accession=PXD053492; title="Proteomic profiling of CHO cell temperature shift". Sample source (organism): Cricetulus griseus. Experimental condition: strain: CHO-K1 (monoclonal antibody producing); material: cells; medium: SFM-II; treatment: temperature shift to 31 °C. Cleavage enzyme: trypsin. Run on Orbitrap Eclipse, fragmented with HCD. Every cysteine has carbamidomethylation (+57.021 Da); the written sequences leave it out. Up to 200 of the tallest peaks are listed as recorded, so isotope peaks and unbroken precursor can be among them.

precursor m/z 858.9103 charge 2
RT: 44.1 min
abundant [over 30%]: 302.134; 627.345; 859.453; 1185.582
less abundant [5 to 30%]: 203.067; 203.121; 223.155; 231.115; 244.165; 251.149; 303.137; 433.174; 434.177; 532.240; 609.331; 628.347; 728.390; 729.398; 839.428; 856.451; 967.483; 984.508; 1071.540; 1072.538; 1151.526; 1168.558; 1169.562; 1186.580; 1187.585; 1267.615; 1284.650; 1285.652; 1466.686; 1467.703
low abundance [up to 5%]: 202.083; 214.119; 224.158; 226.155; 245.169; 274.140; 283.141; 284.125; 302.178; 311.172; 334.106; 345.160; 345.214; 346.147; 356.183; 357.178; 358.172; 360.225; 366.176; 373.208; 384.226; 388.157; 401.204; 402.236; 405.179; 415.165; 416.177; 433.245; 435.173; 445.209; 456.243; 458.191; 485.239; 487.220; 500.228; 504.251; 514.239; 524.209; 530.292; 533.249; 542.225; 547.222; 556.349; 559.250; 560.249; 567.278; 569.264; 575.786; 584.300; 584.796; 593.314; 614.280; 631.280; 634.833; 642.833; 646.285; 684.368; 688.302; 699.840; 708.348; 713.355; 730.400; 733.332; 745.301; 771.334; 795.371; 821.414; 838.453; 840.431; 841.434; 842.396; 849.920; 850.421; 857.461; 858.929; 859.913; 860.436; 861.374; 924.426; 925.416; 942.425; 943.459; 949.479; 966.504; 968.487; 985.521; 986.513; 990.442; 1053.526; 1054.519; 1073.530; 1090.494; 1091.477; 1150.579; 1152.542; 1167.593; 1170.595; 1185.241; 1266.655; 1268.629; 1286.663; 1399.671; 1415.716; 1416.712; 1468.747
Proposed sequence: SDVMVNSQQTPQGTPK, probability 0.99
Modified residues: none
Elemental formula: C70H117N21O27S
Calculated monoisotopic mass: 1715.8148 Da
Intensity explained: 64%
Observed mass: 1715.806 Da
Stretches of unproven order: S1-D2, P15-K16
Assigned peaks: 244.165 = y2 | 345.214 = y3 | 402.236 = y4 | 530.292 = y5 | 627.345 = y6 | 728.390 = y7 | 856.451 = y8 | 984.508 = y9 | 1071.540 = y10 | 1185.582 = y11 | 1284.650 = y12 | 642.833 = y12(2+) | 708.348 = y13(2+) | 203.067 = b2 | 302.134 = b3 | 433.174 = b4 | 532.240 = b5 | 646.285 = b6 | 861.374 = b8 | 226.155 = y2-H2O | 384.226 = y4-H2O | 609.331 = y6-H2O | 839.428 = y8-NH3 | 966.504 = y9-H2O | 967.483 = y9-NH3 | 1053.526 = y10-H2O | 1054.519 = y10-NH3 | 1168.558 = y11-NH3 | 1267.615 = y12-NH3 | 699.840 = y13-NH3(2+) | 284.125 = b3-H2O | 415.165 = b4-H2O | 274.140 = a3 | 405.179 = a4 | 504.251 = a5 | 202.083 = internal NS | 203.121 = internal VM-CO | 214.119 = internal VN | 231.115 = internal VM | 283.141 = internal PQG | 345.160 = internal MVN | 358.172 = internal QQT | 445.209 = internal DVMV | 245.169 = y2 isotope | 303.137 = b3 isotope | 434.177 = b4 isotope | 628.347 = y6 isotope | 729.398 = y7 isotope | 730.400 = y7 2nd isotope | 840.431 = y8-NH3 isotope | 857.461 = y8 isotope | 968.487 = y9-NH3 isotope | 1072.538 = y10 isotope | 1169.562 = y11-NH3 isotope | 1186.580 = y11 isotope | 1187.585 = y11 2nd isotope | 1268.629 = y12-NH3 isotope | 1285.652 = y12 isotope | 1286.663 = y12 2nd isotope